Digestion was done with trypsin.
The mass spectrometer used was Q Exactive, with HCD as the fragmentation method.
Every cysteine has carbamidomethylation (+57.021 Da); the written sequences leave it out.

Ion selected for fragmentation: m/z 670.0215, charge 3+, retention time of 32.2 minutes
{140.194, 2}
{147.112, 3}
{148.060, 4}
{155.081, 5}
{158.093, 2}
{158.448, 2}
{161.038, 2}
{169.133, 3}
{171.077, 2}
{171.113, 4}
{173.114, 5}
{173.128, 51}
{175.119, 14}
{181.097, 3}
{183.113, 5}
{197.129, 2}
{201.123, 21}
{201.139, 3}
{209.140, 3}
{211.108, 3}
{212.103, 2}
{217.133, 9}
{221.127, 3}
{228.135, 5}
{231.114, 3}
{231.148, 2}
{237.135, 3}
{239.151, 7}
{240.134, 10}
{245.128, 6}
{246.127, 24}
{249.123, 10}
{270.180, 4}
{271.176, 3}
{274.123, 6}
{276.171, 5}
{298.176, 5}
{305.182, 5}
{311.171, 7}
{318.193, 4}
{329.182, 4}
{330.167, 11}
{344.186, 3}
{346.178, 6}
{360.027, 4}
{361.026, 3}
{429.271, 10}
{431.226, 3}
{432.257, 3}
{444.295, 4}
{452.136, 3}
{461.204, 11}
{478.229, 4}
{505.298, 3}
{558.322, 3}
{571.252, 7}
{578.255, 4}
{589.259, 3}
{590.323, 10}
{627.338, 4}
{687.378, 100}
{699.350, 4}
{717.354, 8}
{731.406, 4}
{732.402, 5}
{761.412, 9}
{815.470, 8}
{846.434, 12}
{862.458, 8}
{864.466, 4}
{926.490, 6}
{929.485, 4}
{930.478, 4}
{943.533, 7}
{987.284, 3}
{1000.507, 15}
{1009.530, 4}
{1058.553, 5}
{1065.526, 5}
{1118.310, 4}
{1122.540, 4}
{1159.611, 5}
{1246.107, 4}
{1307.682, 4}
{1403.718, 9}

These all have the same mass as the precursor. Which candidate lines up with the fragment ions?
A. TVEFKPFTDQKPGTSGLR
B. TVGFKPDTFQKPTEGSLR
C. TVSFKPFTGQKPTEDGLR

TVEFKPFTDQKPGTSGLR, choice A. b and y ions with a match: 13 for A, 4 for B and 3 for C.

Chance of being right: 99%
Peak labels:
155.081: PG internal
158.093: y1-NH3
171.113: GL internal
173.114: y3^2+
173.128: a2
175.119: y1
183.113: b2-H2O
201.123: b2
217.133: PF-CO internal
221.127: FT-CO internal
231.114: FT-H2O internal
245.128: PF internal
249.123: FT internal
271.176: y2-NH3
276.171: FK internal
330.167: b3
346.178: PFT internal
432.257: y4
461.204: PFTD internal
589.259: PFTDQ internal
590.323: y6
687.378: y7
717.354: PFTDQK internal
815.470: y8
926.490: y9-NH3
943.533: y9
1058.553: y10
1065.526: b9
1159.611: y11
1403.718: y13